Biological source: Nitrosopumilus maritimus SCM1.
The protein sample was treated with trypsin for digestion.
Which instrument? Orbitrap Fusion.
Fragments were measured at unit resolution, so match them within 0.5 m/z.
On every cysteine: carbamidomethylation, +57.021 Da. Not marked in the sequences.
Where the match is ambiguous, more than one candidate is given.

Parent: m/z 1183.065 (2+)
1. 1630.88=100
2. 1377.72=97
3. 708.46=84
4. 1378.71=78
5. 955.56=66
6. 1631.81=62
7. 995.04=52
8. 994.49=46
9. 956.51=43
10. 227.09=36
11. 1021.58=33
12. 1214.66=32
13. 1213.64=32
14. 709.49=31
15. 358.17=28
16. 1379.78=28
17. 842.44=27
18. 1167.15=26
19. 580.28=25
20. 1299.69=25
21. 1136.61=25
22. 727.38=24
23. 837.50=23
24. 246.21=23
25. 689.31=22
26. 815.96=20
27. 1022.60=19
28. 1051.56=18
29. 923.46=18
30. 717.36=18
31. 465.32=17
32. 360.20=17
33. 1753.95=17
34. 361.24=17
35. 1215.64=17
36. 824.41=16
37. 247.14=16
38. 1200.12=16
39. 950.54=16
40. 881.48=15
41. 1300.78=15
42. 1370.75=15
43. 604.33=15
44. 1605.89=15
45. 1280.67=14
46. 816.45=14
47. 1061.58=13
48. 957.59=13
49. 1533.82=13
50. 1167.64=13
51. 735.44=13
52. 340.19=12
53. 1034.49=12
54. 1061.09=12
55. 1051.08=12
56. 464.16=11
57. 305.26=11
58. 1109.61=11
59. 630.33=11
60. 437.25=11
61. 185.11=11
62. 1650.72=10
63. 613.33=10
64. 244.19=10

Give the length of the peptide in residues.
Residues: 20.

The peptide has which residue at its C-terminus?
Residue: arginine (R).

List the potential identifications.
YTLPEMPYAYDALEPHIDAR, probability 0.99

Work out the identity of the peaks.
1630.88,y14
708.46,y6
1631.81,y14 iso1
994.49,y17²⁺
1021.58,y9
709.49,y6 iso1
1299.69,y11
1136.61,y10
837.50,y7
246.21,y2
815.96,y14²⁺
1022.60,y9 iso1
717.36,b6-H2O
360.20,b3-H2O
361.24,y3
950.54,y8
881.48,y15²⁺
1300.78,y11 iso1
1370.75,y12
604.33,b5
1533.82,y13
735.44,b6
1051.08,y18²⁺

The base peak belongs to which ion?
m/z 1630.88 is identified as y14, representing the last 14 residues (PYAYDALEPHIDAR), charge 1+.